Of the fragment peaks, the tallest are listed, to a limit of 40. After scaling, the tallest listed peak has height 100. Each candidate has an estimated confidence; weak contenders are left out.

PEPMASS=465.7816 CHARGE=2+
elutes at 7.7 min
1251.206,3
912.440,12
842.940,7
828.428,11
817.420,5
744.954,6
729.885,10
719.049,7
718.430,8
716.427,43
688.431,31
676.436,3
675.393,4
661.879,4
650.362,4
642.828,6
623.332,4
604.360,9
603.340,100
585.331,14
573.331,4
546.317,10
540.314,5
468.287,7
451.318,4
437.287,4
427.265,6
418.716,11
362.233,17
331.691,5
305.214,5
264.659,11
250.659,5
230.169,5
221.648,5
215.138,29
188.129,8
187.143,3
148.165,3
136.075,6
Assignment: (tmtpro)-GLGPVPS
Confidence: 60%
Fragment assignments: 362.23: b1+, 305.21: tag ion

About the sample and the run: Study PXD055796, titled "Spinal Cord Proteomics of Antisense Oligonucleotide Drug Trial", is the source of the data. Origin (species): Homo sapiens. The sample: run type: fraction series; material: spinal cord tissue; extract: high-pH reversed-phase peptide fraction; fraction: 23. Cleavage enzyme: trypsin. Acquisition: HCD on Orbitrap Astral.